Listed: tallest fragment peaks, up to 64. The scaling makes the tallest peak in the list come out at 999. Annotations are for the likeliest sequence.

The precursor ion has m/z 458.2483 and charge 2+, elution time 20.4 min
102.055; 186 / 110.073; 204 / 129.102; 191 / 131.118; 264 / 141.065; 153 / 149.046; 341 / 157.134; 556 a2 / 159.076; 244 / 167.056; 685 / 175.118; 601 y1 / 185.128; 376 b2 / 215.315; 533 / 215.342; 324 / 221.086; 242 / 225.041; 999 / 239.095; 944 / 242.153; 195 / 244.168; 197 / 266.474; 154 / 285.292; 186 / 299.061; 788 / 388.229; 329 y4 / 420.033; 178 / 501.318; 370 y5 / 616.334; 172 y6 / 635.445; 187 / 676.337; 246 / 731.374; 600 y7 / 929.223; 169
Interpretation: LADDIAAAR
Estimated confidence: 0.99
Other candidates: n/a
Formula: C38H66N12O14 | Mass error: -0.1 ppm | Backbone bonds with an ion: 5 of 8 | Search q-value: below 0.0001 | Source protein: Probable nitronate monooxygenase (A4S10_02905, A0A045IJ09) | Location: 49-57 | Species: Mycobacterium tuberculosis | Neutral mass: 914.482 Da

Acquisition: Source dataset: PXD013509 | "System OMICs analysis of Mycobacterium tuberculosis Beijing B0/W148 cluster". Sample source (organism): Mycobacterium tuberculosis. Sample conditions: material: cells; medium: Middlebrook 7H9 with OADC; extract: whole-cell lysate, in-gel trypsin digest. The peptides come from proteins digested with trypsin. For these measurements the instrument was Q Exactive.